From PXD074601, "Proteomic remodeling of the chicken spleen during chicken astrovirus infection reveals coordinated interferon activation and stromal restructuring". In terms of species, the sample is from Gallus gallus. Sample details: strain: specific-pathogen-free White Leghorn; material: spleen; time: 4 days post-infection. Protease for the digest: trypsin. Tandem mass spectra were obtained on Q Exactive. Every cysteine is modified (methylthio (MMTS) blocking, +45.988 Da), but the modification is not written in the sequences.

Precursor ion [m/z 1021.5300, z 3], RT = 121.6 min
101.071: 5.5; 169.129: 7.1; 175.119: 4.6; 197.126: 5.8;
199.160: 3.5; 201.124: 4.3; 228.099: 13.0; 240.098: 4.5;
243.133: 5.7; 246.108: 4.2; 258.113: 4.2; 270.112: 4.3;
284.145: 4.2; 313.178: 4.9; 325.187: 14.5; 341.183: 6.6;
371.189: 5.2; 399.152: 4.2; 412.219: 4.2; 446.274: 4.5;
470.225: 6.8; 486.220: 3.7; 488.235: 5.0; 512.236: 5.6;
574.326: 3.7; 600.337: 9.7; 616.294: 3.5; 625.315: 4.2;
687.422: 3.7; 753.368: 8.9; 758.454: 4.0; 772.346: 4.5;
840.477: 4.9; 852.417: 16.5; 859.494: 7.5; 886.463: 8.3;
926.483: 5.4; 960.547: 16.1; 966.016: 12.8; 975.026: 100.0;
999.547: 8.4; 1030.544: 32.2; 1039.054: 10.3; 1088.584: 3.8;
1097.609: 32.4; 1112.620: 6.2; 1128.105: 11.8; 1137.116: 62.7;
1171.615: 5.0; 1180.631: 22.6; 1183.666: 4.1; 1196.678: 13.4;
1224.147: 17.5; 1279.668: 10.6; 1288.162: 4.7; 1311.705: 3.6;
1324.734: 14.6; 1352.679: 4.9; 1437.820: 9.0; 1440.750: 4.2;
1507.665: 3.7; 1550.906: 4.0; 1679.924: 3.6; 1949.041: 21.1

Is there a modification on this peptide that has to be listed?
No modification to report.

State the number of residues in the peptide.
The peptide has 29 residues.

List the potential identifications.
GTSLEQSSPVQPGDELLQVHTTALQGLTR - 0.99

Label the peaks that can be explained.
101.07 (imm(Q)); 175.12 (y1); 197.13 (int PV); 201.12 (int SL); 228.10 (b3-18); 243.13 (int LE); 246.11 (b3); 325.19 (int PVQ); 341.18 (b4-18); 399.15 (int PGDE); 412.22 (int SPVQ); 446.27 (y4); 470.23 (b5-18); 488.24 (b5); 512.24 (int PGDEL); 574.33 (y5); 616.29 (b6); 625.32 (int PGDELL); 687.42 (y6); 758.45 (y7); 772.35 (b8-18); 840.48 (y15^2+); 859.49 (y8); 960.55 (y9); 966.02 (y18-18^2+); 975.03 (y18^2+); 1030.54 (y19-17^2+); 1039.05 (y19^2+); 1088.58 (y20^2+); 1097.61 (y10); 1128.11 (y21-18^2+); 1137.12 (y21^2+); 1171.62 (y22-18^2+); 1180.63 (y22^2+); 1196.68 (y11); 1224.15 (y23^2+); 1279.67 (y24-17^2+); 1288.16 (y24^2+); 1324.73 (y12); 1352.68 (y25^2+); 1437.82 (y13); 1550.91 (y14); 1679.92 (y15); 1949.04 (y18)